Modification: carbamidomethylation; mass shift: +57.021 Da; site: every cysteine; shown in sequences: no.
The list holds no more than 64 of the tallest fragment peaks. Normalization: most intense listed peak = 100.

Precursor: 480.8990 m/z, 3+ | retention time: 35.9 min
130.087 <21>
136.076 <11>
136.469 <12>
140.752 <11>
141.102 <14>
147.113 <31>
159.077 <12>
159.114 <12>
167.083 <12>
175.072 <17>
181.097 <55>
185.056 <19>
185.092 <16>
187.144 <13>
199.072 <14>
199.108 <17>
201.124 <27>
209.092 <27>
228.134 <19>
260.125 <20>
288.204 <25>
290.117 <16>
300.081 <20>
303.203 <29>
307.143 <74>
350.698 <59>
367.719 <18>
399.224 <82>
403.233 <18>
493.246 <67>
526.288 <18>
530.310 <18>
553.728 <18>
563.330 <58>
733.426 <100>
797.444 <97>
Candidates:
  TGTLTTNQMSVCK, 0.90
Calculated monoisotopic mass: 1439.6749 Da | Explained intensity: 22% | Bonds covered: 5 of 12 | Source protein: Sarcoplasmic/endoplasmic reticulum calcium ATPase 1 (Atp2a1, Q8R429) | Taxon: Mus musculus | Residues whose order the peaks leave open: T1-G2, L4-M9, S10-V11
Annotation: y1-NH3 130.087; y1 147.113; b2 159.077; b3 260.125; y2-NH3 290.117; y2 307.143; y4 493.246

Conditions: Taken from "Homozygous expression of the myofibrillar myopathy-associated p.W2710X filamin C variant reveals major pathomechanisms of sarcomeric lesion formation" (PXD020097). Species of origin: Mus musculus. Sample details: material: soleus muscle fiber sarcoplasm, laser-microdissected; extract: tryptic digest. Cleavage enzyme: trypsin. The data come from Q Exactive.